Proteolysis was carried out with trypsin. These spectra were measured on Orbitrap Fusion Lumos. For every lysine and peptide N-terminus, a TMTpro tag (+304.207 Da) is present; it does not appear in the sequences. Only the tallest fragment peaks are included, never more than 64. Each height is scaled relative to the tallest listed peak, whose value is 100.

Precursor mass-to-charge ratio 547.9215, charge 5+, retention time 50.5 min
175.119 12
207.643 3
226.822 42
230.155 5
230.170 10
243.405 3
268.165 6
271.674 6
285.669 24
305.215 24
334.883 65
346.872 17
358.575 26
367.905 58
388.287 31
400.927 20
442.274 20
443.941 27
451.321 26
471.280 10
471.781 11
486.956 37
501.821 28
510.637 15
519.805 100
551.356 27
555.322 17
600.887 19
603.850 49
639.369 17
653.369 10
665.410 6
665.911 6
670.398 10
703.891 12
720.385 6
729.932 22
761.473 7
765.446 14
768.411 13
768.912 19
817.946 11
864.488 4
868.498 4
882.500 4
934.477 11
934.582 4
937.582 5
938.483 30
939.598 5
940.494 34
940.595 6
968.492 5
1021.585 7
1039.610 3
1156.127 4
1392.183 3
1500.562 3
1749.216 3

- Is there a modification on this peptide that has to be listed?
  No, there is none to report.

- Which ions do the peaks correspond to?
  175.12 is y(1), 670.40 is y(5), 471.28 is y(8)^2+, 519.81 is y(9)^2+, 346.87 is y(9)^3+, 555.32 is y(10)^2+, 603.85 is y(11)^2+, 639.37 is y(12)^2+, 703.89 is y(13)^2+, 768.41 is y(14)^2+, 817.95 is y(15)^2+, 442.27 is b(1), 285.67 is b(2)^2+, 501.82 is b(3)^2+, 334.88 is b(3)^3+, 551.36 is b(4)^2+, 367.91 is b(4)^3+, 600.89 is b(5)^2+, 400.93 is b(5)^3+, 665.41 is b(6)^2+, 443.94 is b(6)^3+, 729.93 is b(7)^2+, 486.96 is b(7)^3+, 765.45 is b(8)^2+, 510.64 is b(8)^3+, 653.37 is y(5)-17, 1021.59 is y(9)-17, 268.17 is int PGI, 305.22 is cleaved tag, 471.78 is y(8)^2+ iso1, 665.91 is b(6)^2+ iso1, 768.91 is y(14)^2+ iso1

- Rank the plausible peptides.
  1. HQKVVEEAPAPGITPELRR, 99%

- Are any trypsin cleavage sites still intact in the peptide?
  Number missed: 2, directly after K3 and R18.

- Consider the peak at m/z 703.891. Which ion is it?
  m/z 703.891 corresponds to y(13)^2+, i.e. the last 13 residues (EAPAPGITPELRR), charge 2+.